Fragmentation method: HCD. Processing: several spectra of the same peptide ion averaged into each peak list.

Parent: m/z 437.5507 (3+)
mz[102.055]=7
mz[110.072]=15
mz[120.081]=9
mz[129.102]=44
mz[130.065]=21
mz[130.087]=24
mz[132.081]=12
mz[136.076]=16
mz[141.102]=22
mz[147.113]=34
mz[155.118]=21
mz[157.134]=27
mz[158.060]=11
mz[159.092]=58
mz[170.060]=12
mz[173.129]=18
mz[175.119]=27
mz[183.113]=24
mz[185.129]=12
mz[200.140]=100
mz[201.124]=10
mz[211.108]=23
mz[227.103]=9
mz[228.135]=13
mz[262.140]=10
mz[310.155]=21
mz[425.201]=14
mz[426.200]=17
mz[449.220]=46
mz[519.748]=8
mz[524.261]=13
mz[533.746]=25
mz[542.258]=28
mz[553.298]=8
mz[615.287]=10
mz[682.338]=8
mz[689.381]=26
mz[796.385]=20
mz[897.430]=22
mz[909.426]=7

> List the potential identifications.
NIWTNEKYDK [firm, 99%]

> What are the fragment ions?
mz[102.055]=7 [imm(E)]
mz[110.072]=15 [?]
mz[120.081]=9 [?]
mz[129.102]=44 [y1-H2O]
mz[130.065]=21 [?]
mz[130.087]=24 [y1-NH3]
mz[132.081]=12 [?]
mz[136.076]=16 [imm(Y)]
mz[141.102]=22 [?]
mz[147.113]=34 [y1]
mz[155.118]=21 [?]
mz[157.134]=27 [?]
mz[158.060]=11 [?]
mz[159.092]=58 [imm(W)]
mz[170.060]=12 [?]
mz[173.129]=18 [?]
mz[175.119]=27 [?]
mz[183.113]=24 [?]
mz[185.129]=12 [?]
mz[200.140]=100 [a2]
mz[201.124]=10 [?]
mz[211.108]=23 [b2-NH3]
mz[227.103]=9 [?]
mz[228.135]=13 [b2]
mz[262.140]=10 [y2]
mz[310.155]=21 [?]
mz[425.201]=14 [y3]
mz[426.200]=17 [?]
mz[449.220]=46 [y7 2+]
mz[519.748]=8 [?]
mz[524.261]=13 [?]
mz[533.746]=25 [y8-NH3 2+]
mz[542.258]=28 [y8 2+]
mz[553.298]=8 [y4]
mz[615.287]=10 [?]
mz[682.338]=8 [y5]
mz[689.381]=26 [?]
mz[796.385]=20 [y6]
mz[897.430]=22 [y7]
mz[909.426]=7 [?]

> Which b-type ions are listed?
b2.

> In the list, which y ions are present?
y1, y2, y3, y4, y5, y6, y7 and y8.

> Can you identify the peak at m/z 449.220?
Ion y7 2+ is the peak at m/z 449.220: the last 7 residues (TNEKYDK), charge 2+.